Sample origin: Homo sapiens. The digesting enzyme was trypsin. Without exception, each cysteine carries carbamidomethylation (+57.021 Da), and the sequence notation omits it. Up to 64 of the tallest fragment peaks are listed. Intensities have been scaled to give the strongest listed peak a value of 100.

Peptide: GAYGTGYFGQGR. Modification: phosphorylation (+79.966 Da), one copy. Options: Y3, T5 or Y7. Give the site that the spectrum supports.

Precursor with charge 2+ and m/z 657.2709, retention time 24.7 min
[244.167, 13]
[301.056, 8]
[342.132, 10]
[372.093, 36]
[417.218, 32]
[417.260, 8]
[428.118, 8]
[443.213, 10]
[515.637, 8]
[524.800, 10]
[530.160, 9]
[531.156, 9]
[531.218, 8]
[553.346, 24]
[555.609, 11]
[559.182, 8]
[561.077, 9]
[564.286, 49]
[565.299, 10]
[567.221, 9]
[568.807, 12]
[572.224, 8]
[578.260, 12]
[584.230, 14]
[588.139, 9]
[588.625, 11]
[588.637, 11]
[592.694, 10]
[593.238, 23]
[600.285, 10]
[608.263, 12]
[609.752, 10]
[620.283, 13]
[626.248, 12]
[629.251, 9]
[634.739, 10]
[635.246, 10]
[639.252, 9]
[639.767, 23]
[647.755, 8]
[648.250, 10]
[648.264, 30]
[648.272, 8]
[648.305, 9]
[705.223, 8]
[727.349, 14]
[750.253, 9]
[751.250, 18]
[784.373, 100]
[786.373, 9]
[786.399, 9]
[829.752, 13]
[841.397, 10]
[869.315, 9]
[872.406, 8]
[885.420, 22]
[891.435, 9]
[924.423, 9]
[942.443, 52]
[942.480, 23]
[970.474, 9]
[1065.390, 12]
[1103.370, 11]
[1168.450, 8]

The modification sits at Y3, so the peptide is GAY[Phospho]GTGYFGQGR. b3+ at 372.093, y8+ at 885.420 and y9+ at 942.443 will fit Y3 but will not fit T5. Evidence: b3+ at 372.093, y7+ at 784.373 and y9+ at 942.443. Fits Y3. Does not fit Y7.

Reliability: 99%
Fragment ions: [(784.373, "y7+"), (942.443, "y9+"), (564.286, "y5+"), (372.093, "b3+"), (417.218, "y4+"), (648.264, "parent-H2O++"), (593.238, "y10++"), (885.420, "y8+"), (584.230, "y10-H2O++"), (727.349, "y6+"), (443.213, "y8++"), (750.253, "b7+"), (530.160, "b5+"), (924.423, "y9-H2O+"), (301.056, "internal Y[Phospho]G"), (1168.450, "y10-NH3+")]